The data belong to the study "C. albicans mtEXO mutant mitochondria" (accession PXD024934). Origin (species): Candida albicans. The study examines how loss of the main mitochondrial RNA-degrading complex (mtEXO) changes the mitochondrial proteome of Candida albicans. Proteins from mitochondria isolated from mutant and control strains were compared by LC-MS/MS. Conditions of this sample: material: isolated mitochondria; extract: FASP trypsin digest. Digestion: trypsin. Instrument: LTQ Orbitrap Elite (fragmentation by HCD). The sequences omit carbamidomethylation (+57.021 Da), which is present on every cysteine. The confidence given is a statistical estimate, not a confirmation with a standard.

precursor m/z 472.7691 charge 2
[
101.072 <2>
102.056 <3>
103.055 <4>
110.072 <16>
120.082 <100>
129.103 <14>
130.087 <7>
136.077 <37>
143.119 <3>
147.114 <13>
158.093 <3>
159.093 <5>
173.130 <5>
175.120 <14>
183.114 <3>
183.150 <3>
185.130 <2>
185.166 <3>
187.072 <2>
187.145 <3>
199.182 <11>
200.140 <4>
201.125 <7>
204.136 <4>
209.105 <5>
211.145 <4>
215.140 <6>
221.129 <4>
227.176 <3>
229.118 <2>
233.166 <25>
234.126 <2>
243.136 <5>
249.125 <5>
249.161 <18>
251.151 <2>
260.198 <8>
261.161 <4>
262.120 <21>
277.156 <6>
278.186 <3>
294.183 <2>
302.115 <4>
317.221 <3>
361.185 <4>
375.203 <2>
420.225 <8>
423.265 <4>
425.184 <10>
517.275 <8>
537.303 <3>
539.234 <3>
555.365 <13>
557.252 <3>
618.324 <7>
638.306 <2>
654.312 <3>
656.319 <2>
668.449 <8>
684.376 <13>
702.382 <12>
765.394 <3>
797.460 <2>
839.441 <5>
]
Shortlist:
#1 FIFNYLK	very strong
Mods: none; Molecular formula: C49H69N9O10; Bond coverage: 6 of 6; Source protein: SAM complex subunit (SAM37, Q5ALP4); Position in protein: 302-308; Organism: Candida albicans
Marked peaks:
- y1, 147.11
- y2, 260.20
- y3, 423.27
- y4, 537.30
- y5, 684.38
- y6, 797.46
- b2, 261.16
- y1-H2O, 129.10
- y1-NH3, 130.09
- a2, 233.17
- internal FN-CO, 234.13
- internal YL-CO, 249.16
- internal FN, 262.12
- internal YL, 277.16
- internal IFN, 375.20
- internal FNY, 425.18
- Imm-F, 120.08
- Imm-Y, 136.08